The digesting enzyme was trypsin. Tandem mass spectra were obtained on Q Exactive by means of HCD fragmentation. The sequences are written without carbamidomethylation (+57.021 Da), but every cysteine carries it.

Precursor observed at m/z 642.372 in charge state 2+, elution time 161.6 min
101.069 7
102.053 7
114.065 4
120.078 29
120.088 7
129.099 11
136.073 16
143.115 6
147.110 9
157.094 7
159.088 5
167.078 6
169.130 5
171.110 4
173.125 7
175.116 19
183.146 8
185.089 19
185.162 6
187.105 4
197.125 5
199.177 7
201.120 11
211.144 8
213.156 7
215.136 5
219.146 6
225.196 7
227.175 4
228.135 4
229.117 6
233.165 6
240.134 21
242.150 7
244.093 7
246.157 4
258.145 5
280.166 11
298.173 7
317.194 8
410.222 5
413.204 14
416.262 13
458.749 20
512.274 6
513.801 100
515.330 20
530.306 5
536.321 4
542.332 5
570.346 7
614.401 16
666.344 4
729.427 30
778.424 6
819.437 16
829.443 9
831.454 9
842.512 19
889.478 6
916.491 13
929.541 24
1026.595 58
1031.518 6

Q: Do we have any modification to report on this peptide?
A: Modifications to report: none.

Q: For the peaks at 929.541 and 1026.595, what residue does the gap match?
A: Taking the difference yields 97.054, in agreement with proline (P), residue mass 97.053.

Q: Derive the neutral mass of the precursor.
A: With 1.00728 as the proton mass, (m/z − 1.00728) × 2 = 1282.729 Da.

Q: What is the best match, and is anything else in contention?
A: {"GSLPSLDVVVAAR": 0.99}

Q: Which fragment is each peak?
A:
246.157  y2
317.194  y3
416.262  y4
515.330  y5
614.401  y6
729.427  y7
842.512  y8
929.541  y9
1026.595  y10
513.801  y10++
570.346  y11++
258.145  b3
240.134  b3-H2O
211.144  int LP
229.117  int LD
242.150  int VAA
413.204  int PSLD
512.274  int PSLDV

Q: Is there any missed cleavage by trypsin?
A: Missed cleavages: none.

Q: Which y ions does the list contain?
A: y2, y3, y4, y5, y6, y7, y8, y9, y10 and y11.